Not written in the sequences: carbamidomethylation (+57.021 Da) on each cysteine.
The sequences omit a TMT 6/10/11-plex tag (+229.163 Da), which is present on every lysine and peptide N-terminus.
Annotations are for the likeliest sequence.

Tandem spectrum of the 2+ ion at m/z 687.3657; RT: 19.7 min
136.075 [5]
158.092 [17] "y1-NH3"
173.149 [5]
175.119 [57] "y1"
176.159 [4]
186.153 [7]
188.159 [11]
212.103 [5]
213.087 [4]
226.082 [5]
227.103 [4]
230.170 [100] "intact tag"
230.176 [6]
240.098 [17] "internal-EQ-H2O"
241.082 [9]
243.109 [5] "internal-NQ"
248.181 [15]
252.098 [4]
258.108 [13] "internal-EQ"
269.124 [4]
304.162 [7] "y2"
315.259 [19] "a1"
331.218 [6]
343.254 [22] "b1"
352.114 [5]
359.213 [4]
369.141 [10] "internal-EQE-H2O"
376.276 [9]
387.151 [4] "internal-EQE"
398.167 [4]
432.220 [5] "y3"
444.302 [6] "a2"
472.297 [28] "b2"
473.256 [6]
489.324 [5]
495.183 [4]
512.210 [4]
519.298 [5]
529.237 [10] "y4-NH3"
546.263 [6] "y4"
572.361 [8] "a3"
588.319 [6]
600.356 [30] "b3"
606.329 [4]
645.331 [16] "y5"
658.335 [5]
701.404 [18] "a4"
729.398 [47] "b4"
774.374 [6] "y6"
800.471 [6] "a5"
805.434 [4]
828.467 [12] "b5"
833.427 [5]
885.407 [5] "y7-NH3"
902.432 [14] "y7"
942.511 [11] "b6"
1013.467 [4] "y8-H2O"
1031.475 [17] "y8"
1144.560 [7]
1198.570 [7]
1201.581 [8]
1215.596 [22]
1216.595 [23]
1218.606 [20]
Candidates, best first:
  LEQEVNQER - 99%
Error: +1.4 ppm
Bonds covered: 8 of 8
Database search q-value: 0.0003
Protein's organism: Rattus norvegicus

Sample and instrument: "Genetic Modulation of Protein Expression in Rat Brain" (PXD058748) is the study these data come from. Species of origin: Rattus norvegicus. Sample details: material: whole brain. For digestion, trypsin was used. Precursors were fragmented using HCD; instrument: Orbitrap Fusion.